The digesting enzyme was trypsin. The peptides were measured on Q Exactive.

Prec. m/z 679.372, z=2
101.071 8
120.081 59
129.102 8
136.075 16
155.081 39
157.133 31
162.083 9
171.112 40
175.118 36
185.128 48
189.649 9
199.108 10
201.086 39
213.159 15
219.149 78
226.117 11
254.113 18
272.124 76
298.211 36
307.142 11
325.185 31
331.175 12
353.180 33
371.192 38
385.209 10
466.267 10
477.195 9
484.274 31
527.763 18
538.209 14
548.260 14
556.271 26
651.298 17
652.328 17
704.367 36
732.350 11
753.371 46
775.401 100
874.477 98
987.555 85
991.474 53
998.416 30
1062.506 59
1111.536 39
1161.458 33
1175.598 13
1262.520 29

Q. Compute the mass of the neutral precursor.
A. Multiplying (m/z − 1.00728) by 2 gives a neutral mass of 1356.729 Da.

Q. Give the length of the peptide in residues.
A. Number of residues: 14.

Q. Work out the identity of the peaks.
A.
* 175.118 = y1 +R
* 704.367 = y7
* 775.401 = y8 +A
* 874.477 = y9 +V
* 987.555 = y10 +L
* 201.086 = b2 +EA
* 272.124 = b3 +A
* 371.192 = b4 +V
* 484.274 = b5 +L
* 254.113 = b3-H2O
* 353.180 = b4-H2O
* 466.267 = b5-H2O

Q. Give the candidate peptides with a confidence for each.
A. EAAVLVANSGSALR - 0.99